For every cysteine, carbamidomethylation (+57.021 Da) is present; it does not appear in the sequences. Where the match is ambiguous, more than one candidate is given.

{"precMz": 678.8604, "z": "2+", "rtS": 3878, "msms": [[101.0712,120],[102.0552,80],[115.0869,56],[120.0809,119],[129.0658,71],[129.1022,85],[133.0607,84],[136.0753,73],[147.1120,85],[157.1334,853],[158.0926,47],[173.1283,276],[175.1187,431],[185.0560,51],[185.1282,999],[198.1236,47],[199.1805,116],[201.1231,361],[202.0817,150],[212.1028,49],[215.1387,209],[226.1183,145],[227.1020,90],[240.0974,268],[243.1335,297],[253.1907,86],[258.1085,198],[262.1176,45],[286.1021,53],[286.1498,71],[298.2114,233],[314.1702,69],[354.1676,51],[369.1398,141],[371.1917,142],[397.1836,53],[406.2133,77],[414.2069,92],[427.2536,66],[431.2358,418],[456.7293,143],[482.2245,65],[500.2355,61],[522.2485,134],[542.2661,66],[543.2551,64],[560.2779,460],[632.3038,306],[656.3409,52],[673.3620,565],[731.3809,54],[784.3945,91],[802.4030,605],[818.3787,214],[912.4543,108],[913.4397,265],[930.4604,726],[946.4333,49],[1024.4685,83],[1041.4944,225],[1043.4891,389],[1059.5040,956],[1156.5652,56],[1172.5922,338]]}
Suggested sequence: ALIEQELEQQR (prob. 99%)
Calculated mass: 1355.7045 Da
Precursor mass error: +1.3 ppm
Backbone bonds with an ion: 8 of 10
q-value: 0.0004
Annotated peaks: b2 185.1282, y8 1059.5040, a2 157.1334, y7 930.4604, y6 802.4030, y5 673.3620, y4 560.2779, y1 175.1187, y3 431.2358, y9 1172.5922, int IE 243.1335, int EQ-H2O 240.0974, y7-NH3 913.4397, b3 298.2114, y8-H2O 1041.4944, int IE-CO 215.1387, int EQ 258.1085, y7-H2O++ 456.7293, int IEQ 371.1917, imm Q 101.0712, y7-H2O 912.4543, y3-NH3 414.2069, y6-H2O 784.3945, imm E 102.0552, y2-NH3 286.1498, b4 427.2536, y4-H2O 542.2661, y4-NH3 543.2551, int IEQE 500.2355, y5-NH3 656.3409, y1-NH3 158.0926

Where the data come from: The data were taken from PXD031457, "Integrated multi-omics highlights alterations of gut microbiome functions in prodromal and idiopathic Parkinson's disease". Sample details: organism: human gut metagenome; material: feces. Digestion: trypsin. The experiment used Q Exactive HF as its mass spectrometer.